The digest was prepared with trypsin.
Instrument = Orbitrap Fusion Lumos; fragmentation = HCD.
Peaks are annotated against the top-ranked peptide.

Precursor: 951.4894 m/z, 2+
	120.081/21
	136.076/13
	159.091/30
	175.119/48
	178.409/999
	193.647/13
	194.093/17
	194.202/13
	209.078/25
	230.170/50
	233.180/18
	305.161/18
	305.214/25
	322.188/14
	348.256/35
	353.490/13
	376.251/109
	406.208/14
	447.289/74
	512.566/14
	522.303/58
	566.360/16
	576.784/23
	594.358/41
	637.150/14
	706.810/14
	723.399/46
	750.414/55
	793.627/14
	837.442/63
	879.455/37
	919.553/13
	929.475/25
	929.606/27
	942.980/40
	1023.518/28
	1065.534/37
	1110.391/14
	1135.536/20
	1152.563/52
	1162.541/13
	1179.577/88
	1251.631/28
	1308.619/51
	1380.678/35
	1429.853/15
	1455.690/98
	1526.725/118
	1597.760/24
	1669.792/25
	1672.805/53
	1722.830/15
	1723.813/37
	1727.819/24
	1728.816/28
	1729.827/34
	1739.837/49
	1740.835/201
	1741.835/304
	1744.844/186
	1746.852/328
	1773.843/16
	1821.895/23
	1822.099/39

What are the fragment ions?
120.081: F immonium, 159.091: W immonium, 175.119: y1, 305.161: y2-NH3, 305.214: cleaved tag, 322.188: y2, 348.256: a1, 376.251: b1, 406.208: y3-NH3, 447.289: b2, 522.303: y4, 566.360: a3, 594.358: b3, 723.399: b4, 750.414: y6, 837.442: b5, 879.455: y7, 942.980: parent-NH3^2+, 1023.518: b6, 1065.534: y8, 1135.536: b7-NH3, 1152.563: b7, 1162.541: y9-NH3, 1179.577: y9, 1251.631: b8, 1308.619: y10, 1380.678: b9, 1455.690: y11, 1526.725: y12

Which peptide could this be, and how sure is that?
[+304.2071]-AAFENWEVEVTFR
Match probability: 0.99